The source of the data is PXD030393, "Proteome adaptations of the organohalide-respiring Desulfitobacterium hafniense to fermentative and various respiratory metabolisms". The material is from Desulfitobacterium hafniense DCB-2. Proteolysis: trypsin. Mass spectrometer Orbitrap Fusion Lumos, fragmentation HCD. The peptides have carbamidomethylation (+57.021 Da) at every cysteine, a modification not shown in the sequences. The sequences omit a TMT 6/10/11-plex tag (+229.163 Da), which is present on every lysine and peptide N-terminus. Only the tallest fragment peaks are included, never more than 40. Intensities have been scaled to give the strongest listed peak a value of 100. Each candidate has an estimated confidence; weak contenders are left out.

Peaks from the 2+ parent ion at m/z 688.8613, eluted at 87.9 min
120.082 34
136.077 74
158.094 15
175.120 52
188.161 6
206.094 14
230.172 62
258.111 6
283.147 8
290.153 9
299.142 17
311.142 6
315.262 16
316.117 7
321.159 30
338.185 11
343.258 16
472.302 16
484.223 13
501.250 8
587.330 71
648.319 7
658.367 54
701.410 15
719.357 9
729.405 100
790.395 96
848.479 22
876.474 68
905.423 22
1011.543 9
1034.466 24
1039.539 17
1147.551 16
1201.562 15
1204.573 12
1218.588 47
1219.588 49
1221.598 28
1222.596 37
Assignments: b5 at 729.405 | y6 at 790.395 | imm(Y) at 136.077 | b3 at 587.330 | b6 at 876.474 | whole tag at 230.172 | b4 at 658.367 | y1 at 175.120 | imm(F) at 120.082 | y2-NH3 at 321.159 | y8 at 1034.466 | y7 at 905.423 | a6 at 848.479 | b7 at 1039.539 | a1 at 315.262 | b2 at 472.302 | b1 at 343.258 | a5 at 701.410 | y1-NH3 at 158.094 | y3-NH3 at 484.223 | y2 at 338.185 | a7 at 1011.543 | y5 at 719.357 | internal AAF at 290.153 | internal FY-CO at 283.147 | y3 at 501.250 | y4 at 648.319 | internal EDA at 316.117 | internal DAA at 258.111 | internal FY at 311.142
Best candidate: LEDAAFYYR
Posterior probability: 99%
Close rivals: none
PTMs: only the fixed ones | Formula: C62[13C]4H94N13[15N]O18 | Mass error: +7.7 ppm | Share of listed intensity explained: 79% | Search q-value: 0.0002 | Protein's organism: Desulfitobacterium hafniense | Observed mass: 1375.708 Da